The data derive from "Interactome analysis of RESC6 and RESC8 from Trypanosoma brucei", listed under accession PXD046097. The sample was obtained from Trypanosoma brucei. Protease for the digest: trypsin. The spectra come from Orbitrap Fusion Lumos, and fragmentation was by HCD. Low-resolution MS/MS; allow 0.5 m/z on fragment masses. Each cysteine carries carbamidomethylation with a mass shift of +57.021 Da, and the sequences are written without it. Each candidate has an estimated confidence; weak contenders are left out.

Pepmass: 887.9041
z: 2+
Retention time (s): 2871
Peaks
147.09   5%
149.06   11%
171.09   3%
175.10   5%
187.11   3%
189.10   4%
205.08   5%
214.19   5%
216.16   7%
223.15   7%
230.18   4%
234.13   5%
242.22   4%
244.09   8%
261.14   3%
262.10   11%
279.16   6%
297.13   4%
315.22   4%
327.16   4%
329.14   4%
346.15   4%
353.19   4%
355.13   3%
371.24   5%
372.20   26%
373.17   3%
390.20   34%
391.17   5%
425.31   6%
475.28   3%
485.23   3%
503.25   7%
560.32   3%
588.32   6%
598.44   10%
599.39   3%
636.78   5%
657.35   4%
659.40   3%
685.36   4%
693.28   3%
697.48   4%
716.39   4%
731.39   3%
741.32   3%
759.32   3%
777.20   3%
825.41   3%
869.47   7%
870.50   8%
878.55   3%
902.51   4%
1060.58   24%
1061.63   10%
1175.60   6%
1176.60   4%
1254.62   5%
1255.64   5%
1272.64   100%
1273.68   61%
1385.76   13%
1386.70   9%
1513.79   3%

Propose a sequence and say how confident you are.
{"CTQLPDGTWQYSYR": "almost certain"}

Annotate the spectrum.
175.10 y1
234.13 a2
244.09 b2-H2O
262.10 b2
372.20 b3-H2O
390.20 b3
391.17 b3 M+1
425.31 y3
475.28 a4
485.23 b4-H2O
503.25 b4
588.32 y4
697.48 b6-H2O
716.39 y5
902.51 y6
1060.58 y8
1061.63 y8 M+1
1175.60 y9
1176.60 y9 M+1
1254.62 y10-H2O
1255.64 y10-NH3
1272.64 y10
1273.68 y10 M+1
1385.76 y11
1386.70 y11 M+1
1513.79 y12

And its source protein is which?
Manganese/iron superoxide dismutase C-terminal domain-containing protein (Tb04.26G5.610, Q585I1), residues 362 to 375.

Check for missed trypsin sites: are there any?
No missed cleavages.

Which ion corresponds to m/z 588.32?
m/z 588.32 = y4; the last 4 residues (YSYR), charge 1+.